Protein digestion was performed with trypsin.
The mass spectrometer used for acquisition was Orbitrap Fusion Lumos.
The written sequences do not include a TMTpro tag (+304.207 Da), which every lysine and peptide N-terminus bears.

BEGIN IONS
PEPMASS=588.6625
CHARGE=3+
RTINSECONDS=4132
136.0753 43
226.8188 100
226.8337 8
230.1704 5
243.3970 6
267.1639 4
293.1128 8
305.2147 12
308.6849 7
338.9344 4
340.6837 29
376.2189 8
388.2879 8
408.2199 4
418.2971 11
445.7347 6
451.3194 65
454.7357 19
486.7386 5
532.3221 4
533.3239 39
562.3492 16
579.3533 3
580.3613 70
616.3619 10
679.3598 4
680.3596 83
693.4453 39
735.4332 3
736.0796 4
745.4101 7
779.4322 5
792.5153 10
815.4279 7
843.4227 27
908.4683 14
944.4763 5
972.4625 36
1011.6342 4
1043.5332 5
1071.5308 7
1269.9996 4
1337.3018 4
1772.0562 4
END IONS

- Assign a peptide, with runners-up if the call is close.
  LDM(ox)YEVIEK
Assignment confidence: very strong
Other contenders: -

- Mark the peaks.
  - imm. Y, 136.08
- internal YE, 293.11
- intact tag, 305.21
- b1, 418.30
- y1, 451.32
- b2, 533.32
- y2-H2O, 562.35
- y2, 580.36
- b3-CH4SO, 616.36
- b3, 680.36
- y3, 693.45
- y4, 792.52
- a4, 815.43
- b4, 843.42
- b5-CH4SO, 908.47
- a5, 944.48
- b5, 972.46
- a6, 1043.53
- b6, 1071.53

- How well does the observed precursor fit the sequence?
  We calculate m/z 588.6630, so the error is -0.9 ppm.

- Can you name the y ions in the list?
  y1, y2, y3 and y4.

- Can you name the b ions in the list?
  b1, b2, b3, b4, b5 and b6.

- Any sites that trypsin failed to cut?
  No site was missed.